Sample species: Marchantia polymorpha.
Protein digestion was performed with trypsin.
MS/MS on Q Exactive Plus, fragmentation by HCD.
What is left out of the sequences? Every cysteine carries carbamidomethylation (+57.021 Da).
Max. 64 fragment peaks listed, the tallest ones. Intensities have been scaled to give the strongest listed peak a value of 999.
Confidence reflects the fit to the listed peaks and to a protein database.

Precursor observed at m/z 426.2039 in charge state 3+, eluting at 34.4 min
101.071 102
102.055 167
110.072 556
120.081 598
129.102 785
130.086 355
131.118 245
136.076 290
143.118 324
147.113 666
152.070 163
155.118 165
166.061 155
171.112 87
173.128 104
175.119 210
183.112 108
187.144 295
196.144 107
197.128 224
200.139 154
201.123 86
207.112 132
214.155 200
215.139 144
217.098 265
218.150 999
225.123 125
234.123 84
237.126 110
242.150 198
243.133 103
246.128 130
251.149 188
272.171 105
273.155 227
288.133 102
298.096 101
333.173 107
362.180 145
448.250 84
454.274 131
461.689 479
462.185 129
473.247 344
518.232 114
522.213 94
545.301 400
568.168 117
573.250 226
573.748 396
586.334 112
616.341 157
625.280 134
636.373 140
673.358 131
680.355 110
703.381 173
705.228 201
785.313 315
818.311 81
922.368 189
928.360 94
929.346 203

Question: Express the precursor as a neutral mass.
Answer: 1275.590 Da, the result of (m/z minus 1.00728) times 3.

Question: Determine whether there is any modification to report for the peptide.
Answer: No, none to report.

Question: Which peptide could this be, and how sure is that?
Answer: IQIHCYEDAK, 0.99

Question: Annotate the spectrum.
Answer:
101.071  Imm-Q
102.055  Imm-E
110.072  Imm-H
129.102  y1-H2O
130.086  y1-NH3
136.076  Imm-Y
147.113  y1
200.139  y2-H2O
201.123  y2-NH3
214.155  a2
218.150  y2
225.123  b2-NH3
242.150  b2
333.173  y3
461.689  y7²⁺
518.232  y8²⁺
568.168  internal CYED
573.250  y9-H2O²⁺
573.748  y9-NH3²⁺
625.280  y5
785.313  y6
922.368  y7

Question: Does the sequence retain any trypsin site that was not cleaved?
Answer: None.